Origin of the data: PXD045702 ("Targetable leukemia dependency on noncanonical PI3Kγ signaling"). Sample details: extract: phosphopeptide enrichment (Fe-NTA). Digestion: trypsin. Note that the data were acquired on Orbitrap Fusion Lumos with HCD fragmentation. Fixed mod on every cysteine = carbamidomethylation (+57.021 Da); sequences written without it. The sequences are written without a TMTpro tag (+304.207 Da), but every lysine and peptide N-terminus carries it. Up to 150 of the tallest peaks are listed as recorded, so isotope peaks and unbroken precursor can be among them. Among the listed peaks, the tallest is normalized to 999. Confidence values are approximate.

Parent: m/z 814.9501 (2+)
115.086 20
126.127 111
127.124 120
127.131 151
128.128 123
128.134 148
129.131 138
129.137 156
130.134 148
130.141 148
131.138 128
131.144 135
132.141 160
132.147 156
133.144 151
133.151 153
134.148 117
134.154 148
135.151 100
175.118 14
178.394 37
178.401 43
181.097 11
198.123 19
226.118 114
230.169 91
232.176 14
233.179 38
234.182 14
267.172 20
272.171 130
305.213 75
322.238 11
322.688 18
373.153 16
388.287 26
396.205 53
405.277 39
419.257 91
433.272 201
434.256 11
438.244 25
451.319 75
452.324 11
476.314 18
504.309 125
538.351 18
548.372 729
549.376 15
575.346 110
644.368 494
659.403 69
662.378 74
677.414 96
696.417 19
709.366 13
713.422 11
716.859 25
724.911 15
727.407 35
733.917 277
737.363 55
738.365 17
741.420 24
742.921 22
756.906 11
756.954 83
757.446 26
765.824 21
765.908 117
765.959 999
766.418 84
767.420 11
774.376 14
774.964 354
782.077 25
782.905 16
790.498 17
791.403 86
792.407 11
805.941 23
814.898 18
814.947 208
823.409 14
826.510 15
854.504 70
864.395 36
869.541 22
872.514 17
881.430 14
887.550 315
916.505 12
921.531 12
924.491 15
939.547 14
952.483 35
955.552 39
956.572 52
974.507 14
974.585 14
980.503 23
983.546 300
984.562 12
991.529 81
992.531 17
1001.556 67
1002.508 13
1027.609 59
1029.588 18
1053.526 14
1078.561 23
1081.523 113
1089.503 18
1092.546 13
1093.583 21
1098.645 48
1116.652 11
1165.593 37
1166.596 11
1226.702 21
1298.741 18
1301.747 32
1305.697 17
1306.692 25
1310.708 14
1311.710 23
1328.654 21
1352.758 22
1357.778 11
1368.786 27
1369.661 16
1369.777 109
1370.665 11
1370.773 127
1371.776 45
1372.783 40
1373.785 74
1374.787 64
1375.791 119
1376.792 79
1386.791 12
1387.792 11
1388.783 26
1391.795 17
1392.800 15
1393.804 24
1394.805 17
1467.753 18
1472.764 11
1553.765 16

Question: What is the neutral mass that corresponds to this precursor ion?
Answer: 1627.886 Da. Working: subtract the proton mass 1.00728 from the m/z, then multiply by 2.

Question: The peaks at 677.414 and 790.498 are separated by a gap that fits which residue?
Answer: The spacing comes out at 113.084. That corresponds to leucine or isoleucine (L/I), residue mass 113.084.

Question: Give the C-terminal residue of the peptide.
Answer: K, that is, lysine.

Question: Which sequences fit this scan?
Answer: QAAS(ph)PLEPK, probability 99%

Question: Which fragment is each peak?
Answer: 451.319 is y1, 548.372 is y2, 677.414 is y3, 790.498 is y4, 887.550 is y5, 433.272 is b1, 504.309 is b2, 575.346 is b3, 952.483 is b6, 1081.523 is b7, 659.403 is y3-H2O, 869.541 is y5-H2O, 956.572 is y6-H3PO4, 1027.609 is y7-H3PO4, 1098.645 is y8-H3PO4, 644.368 is b4-H3PO4, 741.420 is b5-H3PO4, 854.504 is b6-H3PO4, 983.546 is b7-H3PO4, 405.277 is a1, 476.314 is a2, 924.491 is a6, 1053.526 is a7, 765.959 is p-H3PO4 2+, 805.941 is p-H2O 2+, 814.947 is p 2+, 305.213 is tag ion, 126.127 is reporter, 127.124 is reporter, 127.131 is reporter, 128.128 is reporter, 128.134 is reporter, 129.131 is reporter, 129.137 is reporter, 130.134 is reporter, 130.141 is reporter, 131.138 is reporter, 131.144 is reporter, 132.141 is reporter, 132.147 is reporter, 133.144 is reporter, 133.151 is reporter, 134.148 is reporter, 134.154 is reporter, 135.151 is reporter, 452.324 is y1 M+1, 549.376 is y2 M+1

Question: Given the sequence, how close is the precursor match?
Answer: By calculation the m/z is 814.9489, which means an error of +1.5 ppm.